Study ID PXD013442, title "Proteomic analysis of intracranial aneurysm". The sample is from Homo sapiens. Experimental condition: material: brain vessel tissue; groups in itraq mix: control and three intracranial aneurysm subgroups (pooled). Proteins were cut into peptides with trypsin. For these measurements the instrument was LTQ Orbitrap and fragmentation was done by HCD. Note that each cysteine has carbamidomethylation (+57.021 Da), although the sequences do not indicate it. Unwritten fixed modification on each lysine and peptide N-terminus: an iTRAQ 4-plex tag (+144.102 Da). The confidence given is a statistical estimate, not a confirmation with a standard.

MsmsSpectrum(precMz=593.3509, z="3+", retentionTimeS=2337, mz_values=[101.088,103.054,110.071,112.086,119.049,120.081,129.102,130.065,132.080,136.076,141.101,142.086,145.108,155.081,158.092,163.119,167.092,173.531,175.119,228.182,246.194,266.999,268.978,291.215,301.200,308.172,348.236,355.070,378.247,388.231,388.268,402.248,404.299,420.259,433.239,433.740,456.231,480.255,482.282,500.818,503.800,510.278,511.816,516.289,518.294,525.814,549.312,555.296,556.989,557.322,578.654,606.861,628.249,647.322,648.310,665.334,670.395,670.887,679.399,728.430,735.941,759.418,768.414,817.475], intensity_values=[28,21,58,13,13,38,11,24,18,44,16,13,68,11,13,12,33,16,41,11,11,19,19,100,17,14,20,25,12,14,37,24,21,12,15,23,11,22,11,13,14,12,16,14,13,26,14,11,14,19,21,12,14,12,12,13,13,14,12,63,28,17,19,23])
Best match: YIQQTKPLTLER - almost certain, 99%
Chemical formula: C75[13C]6H136N20[15N]2O22
Calculated mass: 1777.0342 Da
Explained intensity: 29%
Cleavages seen: 7 of 11
Source protein: Cleavage and polyadenylation specificity factor subunit 5 (NUDT21, O43809)
Organism: Homo sapiens
Precursor neutral mass: 1777.031 Da
Ion assignments: whole tag 145.108 | y6 728.430 | immonium Y 136.076 | y1 175.119 | y11^2 735.941 | b6^2 525.814 | b3 549.312 | b1 308.172 | y10-NH3^2 670.887 | y1-NH3 158.092 | y7^2 500.818 | y4 518.294 | immonium R-NH3 112.086 | y10-H2O^2 670.395 | y9-NH3^2 606.861 | y10^2 679.399